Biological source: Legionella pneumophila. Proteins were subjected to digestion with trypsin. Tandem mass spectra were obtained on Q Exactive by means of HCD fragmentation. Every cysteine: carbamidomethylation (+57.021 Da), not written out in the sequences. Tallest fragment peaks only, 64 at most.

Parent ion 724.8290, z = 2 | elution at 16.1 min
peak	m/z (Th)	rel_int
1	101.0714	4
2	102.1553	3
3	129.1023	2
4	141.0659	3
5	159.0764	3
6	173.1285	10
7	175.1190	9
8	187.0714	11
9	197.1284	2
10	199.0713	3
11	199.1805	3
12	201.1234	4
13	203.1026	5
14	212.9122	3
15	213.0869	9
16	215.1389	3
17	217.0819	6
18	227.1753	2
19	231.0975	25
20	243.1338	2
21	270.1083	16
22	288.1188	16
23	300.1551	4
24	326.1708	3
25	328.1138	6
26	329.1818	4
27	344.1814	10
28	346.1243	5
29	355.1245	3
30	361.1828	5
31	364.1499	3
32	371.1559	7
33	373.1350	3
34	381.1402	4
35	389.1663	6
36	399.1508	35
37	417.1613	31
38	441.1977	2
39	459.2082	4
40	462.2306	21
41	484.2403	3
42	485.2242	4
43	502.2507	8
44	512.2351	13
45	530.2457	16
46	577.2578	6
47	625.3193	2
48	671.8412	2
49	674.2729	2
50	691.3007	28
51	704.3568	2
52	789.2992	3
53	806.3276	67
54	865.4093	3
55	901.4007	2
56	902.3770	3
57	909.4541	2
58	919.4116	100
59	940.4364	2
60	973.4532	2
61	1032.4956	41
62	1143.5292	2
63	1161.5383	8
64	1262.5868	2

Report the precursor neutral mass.
1447.643 Da, obtained as 2 × (m/z − 1.00728).

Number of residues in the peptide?
13 residues long.

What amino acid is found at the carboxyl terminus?
Arginine, R.

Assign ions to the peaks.
175.12: y1, 361.18: y3, 462.23: y4, 577.26: y5, 691.30: y6, 806.33: y7, 919.41: y8, 1032.50: y9, 1161.54: y10, 1262.59: y11, 187.07: b2, 288.12: b3, 417.16: b4, 530.25: b5, 674.27: y6-NH3, 789.30: y7-NH3, 901.40: y8-H2O, 902.38: y8-NH3, 1143.53: y10-H2O, 270.11: b3-H2O, 399.15: b4-H2O, 512.24: b5-H2O, 625.32: b6-H2O, 159.08: a2, 389.17: a4, 502.25: a5, 199.07: internal DT-H2O, 199.18: internal II-CO, 203.10: internal TE-CO, 213.09: internal TE-H2O, 215.14: internal EI-CO, 217.08: internal DT, 227.18: internal II, 231.10: internal TE, 243.13: internal EI, 326.17: internal TEI-H2O, 328.11: internal DTE-H2O, 344.18: internal TEI, 346.12: internal DTE, 459.21: internal DTEI

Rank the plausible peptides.
* ADTEIIDNDTGER	99%

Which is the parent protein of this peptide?
Omptin family outer membrane protease Leo (leo, A0AAN5KT81), residues 272 to 284 (other genes whose proteins hold it: 1).

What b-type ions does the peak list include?
b2, b3, b4 and b5.

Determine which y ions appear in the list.
y1, y3, y4, y5, y6, y7, y8, y9, y10 and y11.